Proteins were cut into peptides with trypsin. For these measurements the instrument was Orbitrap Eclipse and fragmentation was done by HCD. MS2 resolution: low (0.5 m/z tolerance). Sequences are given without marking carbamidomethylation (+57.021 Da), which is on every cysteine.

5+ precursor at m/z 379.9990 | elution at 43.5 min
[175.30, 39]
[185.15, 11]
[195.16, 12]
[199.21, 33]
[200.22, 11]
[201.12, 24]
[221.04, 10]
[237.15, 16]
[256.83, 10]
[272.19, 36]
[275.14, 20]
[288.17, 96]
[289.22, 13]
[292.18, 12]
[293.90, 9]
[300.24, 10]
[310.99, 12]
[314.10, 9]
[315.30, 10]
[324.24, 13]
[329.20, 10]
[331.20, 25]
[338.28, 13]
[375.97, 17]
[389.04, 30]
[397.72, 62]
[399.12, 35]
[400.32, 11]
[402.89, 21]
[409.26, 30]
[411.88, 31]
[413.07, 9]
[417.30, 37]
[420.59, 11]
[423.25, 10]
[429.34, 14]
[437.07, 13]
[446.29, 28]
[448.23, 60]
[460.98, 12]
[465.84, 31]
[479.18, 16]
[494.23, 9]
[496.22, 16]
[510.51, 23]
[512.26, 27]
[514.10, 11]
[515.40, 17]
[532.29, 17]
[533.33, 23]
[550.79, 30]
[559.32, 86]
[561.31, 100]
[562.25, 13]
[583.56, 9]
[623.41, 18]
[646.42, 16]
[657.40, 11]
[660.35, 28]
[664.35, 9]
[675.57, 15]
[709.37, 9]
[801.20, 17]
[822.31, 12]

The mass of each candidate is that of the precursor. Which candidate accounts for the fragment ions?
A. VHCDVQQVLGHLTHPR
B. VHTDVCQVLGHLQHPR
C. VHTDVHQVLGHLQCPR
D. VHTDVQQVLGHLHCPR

VHCDVQQVLGHLTHPR, choice A.

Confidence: near certain, 99%
What each peak is: {"175.30": "y1", "199.21": "b3++", "237.15": "b2", "256.83": "b4++", "272.19": "y2", "409.26": "y3", "465.84": "y8++", "494.23": "b4-H2O", "512.26": "b4", "515.40": "y9++", "623.41": "y5"}